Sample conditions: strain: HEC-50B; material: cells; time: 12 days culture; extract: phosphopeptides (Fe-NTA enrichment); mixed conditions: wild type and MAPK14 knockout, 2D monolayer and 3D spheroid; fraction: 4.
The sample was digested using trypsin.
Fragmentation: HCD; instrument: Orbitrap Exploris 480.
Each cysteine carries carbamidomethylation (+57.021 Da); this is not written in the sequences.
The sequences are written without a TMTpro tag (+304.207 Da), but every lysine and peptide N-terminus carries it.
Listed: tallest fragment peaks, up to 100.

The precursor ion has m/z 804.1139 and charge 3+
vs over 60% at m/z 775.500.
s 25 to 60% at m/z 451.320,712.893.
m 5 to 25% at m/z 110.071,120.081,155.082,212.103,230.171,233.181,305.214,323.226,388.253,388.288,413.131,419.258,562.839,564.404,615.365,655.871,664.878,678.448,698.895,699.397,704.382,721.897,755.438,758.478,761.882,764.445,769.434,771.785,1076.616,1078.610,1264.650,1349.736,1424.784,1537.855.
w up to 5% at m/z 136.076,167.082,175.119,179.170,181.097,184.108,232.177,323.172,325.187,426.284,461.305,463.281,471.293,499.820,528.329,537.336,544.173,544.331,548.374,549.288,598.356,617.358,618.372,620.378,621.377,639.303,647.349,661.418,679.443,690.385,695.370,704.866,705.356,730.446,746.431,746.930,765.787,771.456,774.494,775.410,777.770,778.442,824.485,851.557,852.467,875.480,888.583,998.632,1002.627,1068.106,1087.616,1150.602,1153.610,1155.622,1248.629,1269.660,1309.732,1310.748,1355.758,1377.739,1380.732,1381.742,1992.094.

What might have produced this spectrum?
NKFGS[Phospho]ADNIPNLK - confident

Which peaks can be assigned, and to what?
[(120.081, "immonium F"), (184.108, "internal PN-CO"), (212.103, "internal PN"), (305.214, "whole tag"), (325.187, "internal NIP"), (388.253, "y4^2+"), (419.258, "b1"), (426.284, "b2^2+"), (451.320, "y1"), (499.820, "b3^2+"), (528.329, "b4^2+"), (562.839, "b5-H3PO4^2+"), (564.404, "y2"), (598.356, "b6-H3PO4^2+"), (647.349, "b6^2+"), (655.871, "b7-H3PO4^2+"), (661.418, "y3-NH3"), (678.448, "y3"), (704.866, "b7^2+"), (712.893, "b8-H3PO4^2+"), (758.478, "y4-NH3"), (761.882, "b8^2+"), (769.434, "b9-H3PO4^2+"), (771.456, "prec-H3PO4^3+"), (771.785, "prec-H3PO4^3+ 13C"), (775.500, "y4"), (851.557, "b2"), (888.583, "y5"), (998.632, "b3"), (1002.627, "y6"), (1424.784, "b8-H3PO4"), (1537.855, "b9-H3PO4"), (1992.094, "y12")]